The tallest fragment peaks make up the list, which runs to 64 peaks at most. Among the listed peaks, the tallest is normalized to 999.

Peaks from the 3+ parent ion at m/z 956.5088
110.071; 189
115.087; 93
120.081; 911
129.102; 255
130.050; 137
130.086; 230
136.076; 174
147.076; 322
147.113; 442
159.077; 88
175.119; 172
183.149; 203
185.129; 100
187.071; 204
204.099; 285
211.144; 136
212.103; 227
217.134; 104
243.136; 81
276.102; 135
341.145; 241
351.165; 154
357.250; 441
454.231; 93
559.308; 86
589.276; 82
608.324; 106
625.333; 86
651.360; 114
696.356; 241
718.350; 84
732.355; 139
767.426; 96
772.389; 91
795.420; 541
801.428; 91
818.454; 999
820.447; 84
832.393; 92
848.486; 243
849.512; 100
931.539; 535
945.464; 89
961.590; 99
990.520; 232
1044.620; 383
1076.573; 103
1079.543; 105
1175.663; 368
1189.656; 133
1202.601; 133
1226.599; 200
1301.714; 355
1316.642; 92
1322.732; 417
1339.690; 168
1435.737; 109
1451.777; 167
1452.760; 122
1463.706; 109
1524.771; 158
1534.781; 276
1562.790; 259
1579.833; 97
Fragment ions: 147.11 y1 | 357.25 y3 | 848.49 y7 | 961.59 y8 | 1301.71 y11 | 651.36 y11²⁺ | 696.36 b6 | 795.42 b7 | 1076.57 b10 | 1189.66 b11 | 129.10 y1-H2O | 130.09 y1-NH3 | 945.46 b17-NH3²⁺ | 767.43 a7 | 341.15 internal EPN | 454.23 internal PNEI | 110.07 imm(H) | 120.08 imm(F) | 136.08 imm(Y)
Best match: ISNLMHVPPSLFTEPNEISQYLPIK [90%]
Elemental formula: C132H207N31O38S; Monoisotopic mass: 2866.4939 Da; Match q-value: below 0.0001; Protein match: TIP41-like protein (TIPRL, G1T7M3); Protein positions: 221-245; Taxon: Oryctolagus cuniculus; Observed mass: 2866.505 Da; Residues whose order the peaks leave open: I1-H6, P8-S10, F12-E14, P15-E17, S19-L22, P23-I24
Apparently also in the isolation window: LAM(+15.99)QEFMILPIGAASFR/2 at m/z 956.00, with 175.12 y1 | 185.13 b2 | 818.45 y8 | 931.54 y9 | 1044.62 y10 | 1175.66 y11 | 1322.73 y12 | 1451.78 y13 | 1579.83 y14

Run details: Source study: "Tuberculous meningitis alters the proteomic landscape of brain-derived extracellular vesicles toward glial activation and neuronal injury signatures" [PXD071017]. In terms of species, the sample is from Oryctolagus cuniculus. The sample: material: brain-derived extracellular vesicles. Digested with trypsin. Acquisition was done on Orbitrap Exploris 240.